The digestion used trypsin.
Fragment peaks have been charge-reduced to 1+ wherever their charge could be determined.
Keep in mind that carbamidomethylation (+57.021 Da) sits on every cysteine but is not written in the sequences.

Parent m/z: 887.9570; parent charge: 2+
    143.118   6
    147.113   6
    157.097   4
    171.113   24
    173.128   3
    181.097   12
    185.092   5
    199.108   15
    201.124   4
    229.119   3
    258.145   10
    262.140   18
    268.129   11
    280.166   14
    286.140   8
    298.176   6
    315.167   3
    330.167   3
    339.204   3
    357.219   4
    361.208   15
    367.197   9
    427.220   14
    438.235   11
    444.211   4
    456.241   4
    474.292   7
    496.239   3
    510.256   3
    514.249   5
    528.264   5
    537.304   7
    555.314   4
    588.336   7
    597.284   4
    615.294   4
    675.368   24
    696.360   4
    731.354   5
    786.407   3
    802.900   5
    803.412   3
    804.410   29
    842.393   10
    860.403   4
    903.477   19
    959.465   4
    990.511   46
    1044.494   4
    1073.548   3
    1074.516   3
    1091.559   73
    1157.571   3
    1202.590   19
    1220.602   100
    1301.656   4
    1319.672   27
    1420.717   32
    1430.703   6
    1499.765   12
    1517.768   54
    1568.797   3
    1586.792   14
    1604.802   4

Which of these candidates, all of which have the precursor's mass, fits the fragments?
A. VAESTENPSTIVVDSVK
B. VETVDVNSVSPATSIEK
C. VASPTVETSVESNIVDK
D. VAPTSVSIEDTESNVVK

The answer is VASPTVETSVESNIVDK, option C. The counts of b and y ions that match are 4 for A, 4 for B, 20 for C and 9 for D.

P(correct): 99%
Marked peaks: 143.118 (a2), 147.113 (y1), 157.097 (internal-SP-CO), 171.113 (b2), 173.128 (internal-TV-CO), 181.097 (internal-PT-H2O), 185.092 (internal-SP), 199.108 (internal-PT), 201.124 (internal-TV), 229.119 (internal-VE), 258.145 (b3), 262.140 (y2), 268.129 (internal-SPT-H2O), 280.166 (internal-PTV-H2O), 286.140 (internal-SPT), 298.176 (internal-PTV), 315.167 (internal-SNI), 330.167 (internal-TVE), 361.208 (y3), 427.220 (internal-PTVE), 438.235 (b5-H2O), 444.211 (internal-ESNI), 456.241 (b5), 474.292 (y4), 528.264 (internal-PTVET), 537.304 (b6-H2O), 555.314 (b6), 588.336 (y5), 615.294 (internal-PTVETS), 675.368 (y6), 786.407 (y7-H2O), 802.900 (y15²⁺), 804.410 (y7), 903.477 (y8), 990.511 (y9), 1073.548 (y10-H2O), 1091.559 (y10), 1202.590 (y11-H2O), 1220.602 (y11), 1301.656 (y12-H2O), 1319.672 (y12), 1420.717 (y13), 1499.765 (y14-H2O), 1517.768 (y14), 1586.792 (y15-H2O), 1604.802 (y15)